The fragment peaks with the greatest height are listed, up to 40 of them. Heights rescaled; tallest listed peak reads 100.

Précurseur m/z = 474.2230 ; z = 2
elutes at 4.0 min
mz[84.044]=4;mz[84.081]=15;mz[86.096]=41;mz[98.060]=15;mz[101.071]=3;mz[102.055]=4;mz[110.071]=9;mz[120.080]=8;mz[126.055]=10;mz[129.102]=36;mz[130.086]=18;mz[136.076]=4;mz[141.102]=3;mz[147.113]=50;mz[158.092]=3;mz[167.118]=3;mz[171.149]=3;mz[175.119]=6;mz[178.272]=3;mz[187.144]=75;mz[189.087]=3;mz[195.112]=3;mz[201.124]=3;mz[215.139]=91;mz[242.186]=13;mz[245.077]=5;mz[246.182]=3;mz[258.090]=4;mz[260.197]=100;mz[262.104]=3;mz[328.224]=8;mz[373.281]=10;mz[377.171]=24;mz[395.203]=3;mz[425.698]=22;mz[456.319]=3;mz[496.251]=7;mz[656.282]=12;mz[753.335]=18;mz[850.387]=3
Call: PPPC[Carbamidomethyl]TYGR, confident
Mods: carbamidomethylation on C4; Calculated monoisotopic mass: 946.4331 Da; Backbone bonds with an ion: 6 of 7; Protein: Latent-transforming growth factor beta-binding protein 4 (LTBP4, Q8N2S1); Taxon: Homo sapiens; Peptide ends: one end was not made by the enzyme; Order not fixed by the main ion series: Y6-G7
Fragment assignments:
mz,ion
136.08,Imm-Y
158.09,y1-NH3
167.12,a2
175.12,y1
195.11,b2
377.17,y6²⁺
395.20,y3
425.70,y7²⁺
496.25,y4
656.28,y5
753.34,y6
850.39,y7

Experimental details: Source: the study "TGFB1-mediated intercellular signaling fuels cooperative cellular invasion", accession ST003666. organism=Homo sapiens. Sample details: material: conditioned medium; strain: follower subpopulation. The protease here was trypsin. Instrument used: Thermo Orbitrap Fusion Lumos Tribrid. Fragmentation used: HCD.